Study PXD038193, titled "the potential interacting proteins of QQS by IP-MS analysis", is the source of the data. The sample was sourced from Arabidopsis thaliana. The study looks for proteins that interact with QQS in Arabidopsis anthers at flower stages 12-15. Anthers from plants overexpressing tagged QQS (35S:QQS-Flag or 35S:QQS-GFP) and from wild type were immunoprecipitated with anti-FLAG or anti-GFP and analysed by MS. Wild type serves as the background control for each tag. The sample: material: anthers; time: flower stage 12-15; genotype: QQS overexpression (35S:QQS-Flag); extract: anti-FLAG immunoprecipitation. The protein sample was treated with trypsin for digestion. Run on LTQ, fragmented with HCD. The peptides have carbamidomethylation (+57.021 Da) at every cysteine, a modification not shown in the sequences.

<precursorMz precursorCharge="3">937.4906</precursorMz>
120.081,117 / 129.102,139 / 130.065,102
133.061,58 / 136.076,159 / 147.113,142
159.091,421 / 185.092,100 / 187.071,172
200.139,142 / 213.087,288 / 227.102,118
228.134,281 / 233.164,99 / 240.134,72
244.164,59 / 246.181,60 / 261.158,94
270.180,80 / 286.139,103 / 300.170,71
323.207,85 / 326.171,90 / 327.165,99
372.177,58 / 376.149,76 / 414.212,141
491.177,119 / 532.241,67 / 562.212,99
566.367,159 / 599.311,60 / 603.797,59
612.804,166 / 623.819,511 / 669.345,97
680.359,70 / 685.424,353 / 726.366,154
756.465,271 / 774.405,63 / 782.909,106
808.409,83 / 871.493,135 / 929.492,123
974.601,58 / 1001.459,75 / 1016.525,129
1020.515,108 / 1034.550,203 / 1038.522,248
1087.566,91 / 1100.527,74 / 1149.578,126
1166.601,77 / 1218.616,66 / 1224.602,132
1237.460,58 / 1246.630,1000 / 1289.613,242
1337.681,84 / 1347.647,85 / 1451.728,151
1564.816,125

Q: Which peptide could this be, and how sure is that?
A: EGVSTAVSHGLWLNIPDYDAPTQLVK (confidence 0.90)

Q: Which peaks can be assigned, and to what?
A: 129.102 (y1-H2O), 136.076 (immonium Y), 147.113 (y1), 159.091 (immonium W), 185.092 (internal PD-CO), 187.071 (b2), 200.139 (internal LN-CO), 213.087 (internal PD), 228.134 (internal LN), 244.164 (y4++), 246.181 (y2), 286.139 (b3), 300.170 (internal LW), 326.171 (internal IPD), 327.165 (internal PTQ), 376.149 (internal PDY), 414.212 (internal WLN), 491.177 (internal PDYD), 562.212 (internal PDYDA), 603.797 (b12-H2O++), 612.804 (b12++), 623.819 (y11++), 669.345 (b13++), 680.359 (y12++), 685.424 (y6), 726.366 (b14++), 756.465 (y7), 782.909 (b15++), 871.493 (y8), 1020.515 (b11-H2O), 1034.550 (y9), 1038.522 (b11), 1149.578 (y10), 1224.602 (b12), 1246.630 (y11), 1337.681 (b13), 1451.728 (b14), 1564.816 (b15)

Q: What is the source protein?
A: UDP-arabinopyranose mutase 2 (RGP2, Q9LFW1), residues 166 to 191; the same sequence is also encoded elsewhere (other genes: 1).

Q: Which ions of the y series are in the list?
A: y1, y2, y4, y6, y7, y8, y9, y10, y11 and y12.

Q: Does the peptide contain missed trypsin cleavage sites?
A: None.